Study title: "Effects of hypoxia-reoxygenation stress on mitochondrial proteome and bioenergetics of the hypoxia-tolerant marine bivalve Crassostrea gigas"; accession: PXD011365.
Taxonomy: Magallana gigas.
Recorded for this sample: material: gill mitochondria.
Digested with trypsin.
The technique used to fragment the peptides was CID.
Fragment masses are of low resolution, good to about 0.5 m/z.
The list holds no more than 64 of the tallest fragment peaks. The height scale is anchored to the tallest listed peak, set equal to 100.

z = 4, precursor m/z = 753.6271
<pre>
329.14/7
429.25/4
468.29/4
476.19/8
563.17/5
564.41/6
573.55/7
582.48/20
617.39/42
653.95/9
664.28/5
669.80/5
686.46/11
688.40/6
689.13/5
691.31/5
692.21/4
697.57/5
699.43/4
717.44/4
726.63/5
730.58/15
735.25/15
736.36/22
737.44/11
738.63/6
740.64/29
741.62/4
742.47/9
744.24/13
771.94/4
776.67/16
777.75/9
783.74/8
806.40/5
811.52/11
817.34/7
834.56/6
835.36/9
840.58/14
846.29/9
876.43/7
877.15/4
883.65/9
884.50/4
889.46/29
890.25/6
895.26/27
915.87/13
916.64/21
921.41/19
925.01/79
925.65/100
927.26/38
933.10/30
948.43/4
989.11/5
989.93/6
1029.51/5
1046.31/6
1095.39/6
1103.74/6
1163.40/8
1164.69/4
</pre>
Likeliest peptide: SQIFSTAADNQPTVTIQVFEGERPM[+15.9949]TK - firm, 99%
Modified residues: oxidation on M25
Calculated monoisotopic mass: 3010.4706 Da
Precursor mass error: +2.9 ppm
Matched intensity: 42%
Bonds covered: 13 of 26
Precursor neutral mass: 3010.479 Da
Peak assignments:
<pre>
329.14/7 (b3)
429.25/4 (?)
468.29/4 (?)
476.19/8 (b4)
563.17/5 (b5)
564.41/6 (?)
573.55/7 (?)
582.48/20 (b11²⁺)
617.39/42 (y16³⁺)
653.95/9 (?)
664.28/5 (b6)
669.80/5 (?)
686.46/11 (?)
688.40/6 (?)
689.13/5 (?)
691.31/5 (?)
692.21/4 (?)
697.57/5 (?)
699.43/4 (?)
717.44/4 (b7-H2O)
726.63/5 (?)
730.58/15 (?)
735.25/15 (b7)
736.36/22 (y19³⁺)
737.44/11 (?)
738.63/6 (?)
740.64/29 (?)
741.62/4 (?)
742.47/9 (?)
744.24/13 (?)
771.94/4 (?)
776.67/16 (y13²⁺)
777.75/9 (?)
783.74/8 (?)
806.40/5 (b8)
811.52/11 (?)
817.34/7 (?)
834.56/6 (y7)
835.36/9 (?)
840.58/14 (?)
846.29/9 (y23³⁺)
876.43/7 (y15²⁺)
877.15/4 (?)
883.65/9 (?)
884.50/4 (?)
889.46/29 (?)
890.25/6 (?)
895.26/27 (y24³⁺)
915.87/13 (?)
916.64/21 (?)
921.41/19 (b9)
925.01/79 (y16²⁺)
925.65/100 (?)
927.26/38 (?)
933.10/30 (y25³⁺)
948.43/4 (?)
989.11/5 (y17²⁺)
989.93/6 (?)
1029.51/5 (?)
1046.31/6 (y18²⁺)
1095.39/6 (?)
1103.74/6 (y19²⁺)
1163.40/8 (b11)
1164.69/4 (?)
</pre>